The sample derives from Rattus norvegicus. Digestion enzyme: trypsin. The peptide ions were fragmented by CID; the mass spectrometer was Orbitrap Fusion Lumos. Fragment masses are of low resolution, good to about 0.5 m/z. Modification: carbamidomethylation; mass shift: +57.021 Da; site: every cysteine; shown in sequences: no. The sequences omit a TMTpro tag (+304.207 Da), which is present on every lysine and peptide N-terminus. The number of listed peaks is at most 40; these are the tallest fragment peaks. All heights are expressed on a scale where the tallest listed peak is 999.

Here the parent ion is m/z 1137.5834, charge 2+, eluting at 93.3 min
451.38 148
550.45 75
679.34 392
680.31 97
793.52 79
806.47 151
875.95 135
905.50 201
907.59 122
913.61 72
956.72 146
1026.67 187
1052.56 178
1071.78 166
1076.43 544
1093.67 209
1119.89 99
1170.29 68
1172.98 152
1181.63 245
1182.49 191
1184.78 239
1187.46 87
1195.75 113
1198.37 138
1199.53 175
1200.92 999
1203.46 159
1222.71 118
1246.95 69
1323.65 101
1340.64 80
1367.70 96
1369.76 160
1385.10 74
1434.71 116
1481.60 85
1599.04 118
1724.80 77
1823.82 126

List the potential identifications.
NEEEVFEWNNEVK (prob. 99%)

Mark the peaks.
y1 at 451.38, y2 at 550.45, y3 at 679.34, y3 isotope at 680.31, y4 at 793.52, b4 at 806.47, b5 at 905.50, y5 at 907.59, b6 at 1052.56, y6 at 1093.67, b7 at 1181.63, b7 isotope at 1182.49, y7 at 1222.71, b8 at 1367.70, y8 at 1369.76, b9 at 1481.60, b11 at 1724.80, b12 at 1823.82

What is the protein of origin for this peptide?
Alpha-aminoadipic semialdehyde dehydrogenase (Aldh7a1, Q64057), residues 440 to 452.

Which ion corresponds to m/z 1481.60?
m/z 1481.60 is assigned as b9, that is, the first 9 residues (NEEEVFEWN), charge 1+.

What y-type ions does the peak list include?
y1, y2, y3, y4, y5, y6, y7 and y8.